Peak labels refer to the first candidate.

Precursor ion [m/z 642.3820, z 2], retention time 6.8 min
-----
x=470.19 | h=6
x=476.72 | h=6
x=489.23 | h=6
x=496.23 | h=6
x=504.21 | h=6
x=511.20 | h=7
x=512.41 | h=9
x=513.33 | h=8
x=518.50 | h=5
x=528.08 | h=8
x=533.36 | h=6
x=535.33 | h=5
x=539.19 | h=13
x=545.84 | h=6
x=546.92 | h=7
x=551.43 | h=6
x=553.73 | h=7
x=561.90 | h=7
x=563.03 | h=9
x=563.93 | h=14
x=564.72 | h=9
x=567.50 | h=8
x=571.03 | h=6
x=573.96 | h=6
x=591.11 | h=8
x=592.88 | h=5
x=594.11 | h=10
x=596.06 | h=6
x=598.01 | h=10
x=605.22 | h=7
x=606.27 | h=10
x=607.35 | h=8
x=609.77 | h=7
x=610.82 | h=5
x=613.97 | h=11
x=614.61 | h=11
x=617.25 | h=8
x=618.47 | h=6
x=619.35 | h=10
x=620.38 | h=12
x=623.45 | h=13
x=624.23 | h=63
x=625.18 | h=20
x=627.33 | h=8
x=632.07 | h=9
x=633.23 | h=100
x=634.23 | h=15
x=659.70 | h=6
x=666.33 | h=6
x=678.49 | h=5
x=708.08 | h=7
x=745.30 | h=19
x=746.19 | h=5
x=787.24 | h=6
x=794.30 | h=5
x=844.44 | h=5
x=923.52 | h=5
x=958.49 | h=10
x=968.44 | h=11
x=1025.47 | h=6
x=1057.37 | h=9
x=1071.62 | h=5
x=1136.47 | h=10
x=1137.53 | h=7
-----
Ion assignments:
504.21	y(4)
539.19	b(5)
632.07	y(5)
633.23	p-H2O²⁺
745.30	y(6)
746.19	y(6) M+1
844.44	y(7)
958.49	y(8)
1071.62	y(9)
Sequence: VLLNVIQDLEK
ID confidence: 0.99
Mods: none
Monoisotopic mass: 1282.7497 Da
Measured neutral mass: 1282.749 Da
Residues the ladder does not order: V1-L2, D8-K11

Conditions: Sample details: run type: standard; material: synthetic tryptic peptide pool. Fragmentation: CID; instrument: Orbitrap Fusion ETD. Expect fragment mass errors of up to 0.5 m/z. Material: synthetic peptides.